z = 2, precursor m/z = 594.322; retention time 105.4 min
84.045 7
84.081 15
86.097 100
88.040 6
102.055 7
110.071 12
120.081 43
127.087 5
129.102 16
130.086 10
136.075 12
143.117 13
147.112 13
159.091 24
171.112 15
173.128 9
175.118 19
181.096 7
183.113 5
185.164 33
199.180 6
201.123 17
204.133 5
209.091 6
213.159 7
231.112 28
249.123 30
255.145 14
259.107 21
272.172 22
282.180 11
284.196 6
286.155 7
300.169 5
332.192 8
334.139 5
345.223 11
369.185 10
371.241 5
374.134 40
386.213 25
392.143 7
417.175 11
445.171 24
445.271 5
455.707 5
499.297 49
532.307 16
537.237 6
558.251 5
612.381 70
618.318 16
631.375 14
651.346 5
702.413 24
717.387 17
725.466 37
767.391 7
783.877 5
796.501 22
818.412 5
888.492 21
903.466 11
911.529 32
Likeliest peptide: EFDALLINPR
Match confidence: near certain, 99%
Other possibilities: none found
Intensity explained: 55%
Cleavages seen: 8 of 9
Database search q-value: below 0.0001
Protein: Guanine deaminase (Gda, Q9R111)
Taxon: Mus musculus
Peak annotations: 175.12: y1; 272.17: y2; 386.21: y3; 499.30: y4; 612.38: y5; 725.47: y6; 796.50: y7; 911.53: y8; 392.14: b3; 255.15: y2-NH3; 369.19: y3-NH3; 259.11: b2-H2O; 374.13: b3-H2O; 445.17: b4-H2O; 558.25: b5-H2O; 102.06: a1; 249.12: a2; 334.14: internal FDA; 84.05: Imm-E-H2O; 86.10: Imm-L/I; 88.04: Imm-D; 120.08: Imm-F

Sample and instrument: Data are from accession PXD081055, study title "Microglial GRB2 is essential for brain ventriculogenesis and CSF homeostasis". This sample is of Mus musculus origin. The sample: material: whole brain; genotype: wild type (Grb2 fl/fl control). Protease: trypsin. Recorded with HCD fragmentation (instrument: Q Exactive Plus).